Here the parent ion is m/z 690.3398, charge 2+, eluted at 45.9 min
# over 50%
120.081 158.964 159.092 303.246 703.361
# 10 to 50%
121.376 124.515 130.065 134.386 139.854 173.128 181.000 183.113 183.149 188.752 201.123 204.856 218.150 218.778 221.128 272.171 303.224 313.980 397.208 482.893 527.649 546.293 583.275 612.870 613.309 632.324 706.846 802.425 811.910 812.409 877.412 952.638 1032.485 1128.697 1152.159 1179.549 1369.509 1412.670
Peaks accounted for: 218.150 -> y2 +AK | 632.324 -> y6 | 703.361 -> y7 +A | 802.425 -> y8 +V | 1032.485 -> y10 +DD | 1179.549 -> y11 +F | 201.123 -> b2 +VT | 183.113 -> b2-18 | 173.128 -> a2 | 120.081 -> imm F
Peptide matches:
  VTFDDVAGVEEAK 99%
Modifications: none | Theoretical neutral mass: 1378.6616 Da | Mass error: +2.5 ppm | From protein: ATP-dependent zinc metalloprotease FtsH 4 (ftsH4, P73437) | Residues: 171-183 | Species: Synechocystis sp.

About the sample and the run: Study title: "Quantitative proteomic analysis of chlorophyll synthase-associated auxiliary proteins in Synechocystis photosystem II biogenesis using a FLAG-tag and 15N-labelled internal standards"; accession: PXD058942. Source organism: Synechocystis sp. PCC 6803. Conditions of this sample: strain: FLAG-ChlG/ΔchlG/ΔhliC; genotype: FLAG-tagged ChlG, chlG deletion, hliC knockout; material: thylakoid membranes; treatment: high light (300 µmol photons m-2 s-1); time: 2 h high light; medium: BG11; extract: anti-FLAG pulldown of FLAG-ChlG complexes. For digestion, trypsin was used. MS instrument: Q Exactive HF.